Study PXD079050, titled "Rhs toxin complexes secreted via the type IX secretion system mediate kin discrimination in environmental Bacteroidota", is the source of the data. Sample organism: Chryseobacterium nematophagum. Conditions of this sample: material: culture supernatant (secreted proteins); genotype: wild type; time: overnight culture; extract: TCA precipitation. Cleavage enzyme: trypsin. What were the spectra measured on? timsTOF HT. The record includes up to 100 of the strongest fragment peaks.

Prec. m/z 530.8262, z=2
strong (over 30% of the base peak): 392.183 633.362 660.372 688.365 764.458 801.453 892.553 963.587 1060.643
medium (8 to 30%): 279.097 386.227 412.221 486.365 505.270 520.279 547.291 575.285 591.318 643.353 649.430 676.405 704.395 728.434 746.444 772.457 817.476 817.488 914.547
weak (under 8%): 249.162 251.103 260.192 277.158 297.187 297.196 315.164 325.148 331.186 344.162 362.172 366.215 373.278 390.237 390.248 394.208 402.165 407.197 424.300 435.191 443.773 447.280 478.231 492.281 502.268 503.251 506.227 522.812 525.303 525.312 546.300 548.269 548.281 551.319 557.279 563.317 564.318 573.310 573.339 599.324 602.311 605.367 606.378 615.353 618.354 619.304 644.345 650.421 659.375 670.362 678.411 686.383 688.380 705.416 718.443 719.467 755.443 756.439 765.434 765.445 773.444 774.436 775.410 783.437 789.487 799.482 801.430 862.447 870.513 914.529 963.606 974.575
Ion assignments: [(373.278, "y3"), (486.365, "y4"), (649.430, "y5"), (764.458, "y6"), (892.553, "y7"), (963.587, "y8"), (297.196, "b3"), (412.221, "b4"), (575.285, "b5"), (688.365, "b6"), (801.453, "b7"), (914.529, "b8"), (746.444, "y6-H2O"), (394.208, "b4-H2O"), (557.279, "b5-H2O"), (670.362, "b6-H2O"), (783.437, "b7-H2O"), (547.291, "a5"), (660.372, "a6"), (1060.643, "precursor"), (251.103, "internal DY-CO"), (279.097, "internal DY"), (390.237, "internal YLI"), (392.183, "internal DYL"), (407.197, "internal KDY"), (478.231, "internal AKDY"), (505.270, "internal DYLI"), (520.279, "internal KDYL")]
What it could be:
1. PAKDYLIIK (confidence 99%)
Modified residues: none; Calculated mass: 1059.6328 Da; Precursor mass error: +4.7 ppm; Intensity explained: 66%; Observed mass: 1059.638 Da; Cleavage: one end was not made by the enzyme; Order not fixed by the main ion series: none